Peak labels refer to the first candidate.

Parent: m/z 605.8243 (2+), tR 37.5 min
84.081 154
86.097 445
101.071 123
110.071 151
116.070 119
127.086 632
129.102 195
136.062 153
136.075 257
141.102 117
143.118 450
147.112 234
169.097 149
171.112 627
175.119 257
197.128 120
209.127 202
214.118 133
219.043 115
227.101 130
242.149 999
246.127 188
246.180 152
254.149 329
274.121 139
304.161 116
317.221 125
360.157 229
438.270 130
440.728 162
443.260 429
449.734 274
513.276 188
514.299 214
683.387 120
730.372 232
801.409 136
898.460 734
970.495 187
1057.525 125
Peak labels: y1+ = 147.112 | y4+ = 443.260 | y5+ = 514.299 | y7+ = 730.372 | y8+ = 801.409 | y9+ = 898.460 | y9++ = 449.734 | b2+ = 171.112 | b3+ = 242.149 | y1-H2O+ = 129.102 | y9-H2O++ = 440.728 | a2+ = 143.118 | int AP-CO = 141.102 | int AP = 169.097 | imm(K-NH3) = 84.081 | imm(Q) = 101.071
Peptide: AVAAPATDAPQAK
Confidence: 99%
Lower-ranked matches: none close
Mods: none | Precursor error: -1.1 ppm | Backbone bonds with an ion: 8 of 12 | Protein: Neural cell adhesion molecule 1 (Ncam1, P13595) | Stretches of unproven order: A1-V2, T7-D8, P10-A12

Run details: Material from Mus musculus was analysed. Sample conditions: genotype: wild type. Proteins were digested with trypsin. Fragmentation by HCD; spectra measured on Q Exactive Plus.